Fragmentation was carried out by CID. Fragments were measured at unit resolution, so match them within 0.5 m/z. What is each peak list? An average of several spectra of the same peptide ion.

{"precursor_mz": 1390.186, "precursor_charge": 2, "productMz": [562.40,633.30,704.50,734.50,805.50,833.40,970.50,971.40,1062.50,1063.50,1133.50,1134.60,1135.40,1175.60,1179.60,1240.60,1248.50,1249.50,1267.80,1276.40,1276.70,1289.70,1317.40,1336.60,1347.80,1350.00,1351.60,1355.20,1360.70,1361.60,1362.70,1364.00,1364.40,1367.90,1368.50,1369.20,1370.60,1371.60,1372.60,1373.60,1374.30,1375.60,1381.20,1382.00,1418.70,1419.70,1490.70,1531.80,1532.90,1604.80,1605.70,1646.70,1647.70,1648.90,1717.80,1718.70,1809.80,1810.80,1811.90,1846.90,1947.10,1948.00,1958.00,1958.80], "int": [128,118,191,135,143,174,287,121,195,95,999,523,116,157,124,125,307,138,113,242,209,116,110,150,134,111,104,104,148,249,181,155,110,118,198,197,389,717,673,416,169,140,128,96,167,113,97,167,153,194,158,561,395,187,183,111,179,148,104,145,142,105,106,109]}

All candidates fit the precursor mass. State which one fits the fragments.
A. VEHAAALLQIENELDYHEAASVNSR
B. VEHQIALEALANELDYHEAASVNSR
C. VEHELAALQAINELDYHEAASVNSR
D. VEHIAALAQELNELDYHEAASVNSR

The answer is D. For the b and y ions, the match counts are 20 for A, 18 for B, 20 for C and 23 for D.

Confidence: 0.99
Fragment ions:
562.40 y5
633.30 y6
734.50 b7
805.50 b8
833.40 y8
970.50 y9
971.40 y9+i
1062.50 b10
1063.50 b10+i
1133.50 y10
1134.60 y10+i
1175.60 b11
1248.50 y11
1249.50 y11+i
1276.40 y23^2
1289.70 b12
1361.60 y12
1362.70 y12+i
1381.20 p-18^2
1418.70 b13
1419.70 b13+i
1490.70 y13
1531.80 b14
1532.90 b14+i
1604.80 y14
1605.70 y14+i
1646.70 b15
1647.70 b15+i
1717.80 y15
1718.70 y15+i
1809.80 b16
1810.80 b16+i
1846.90 y16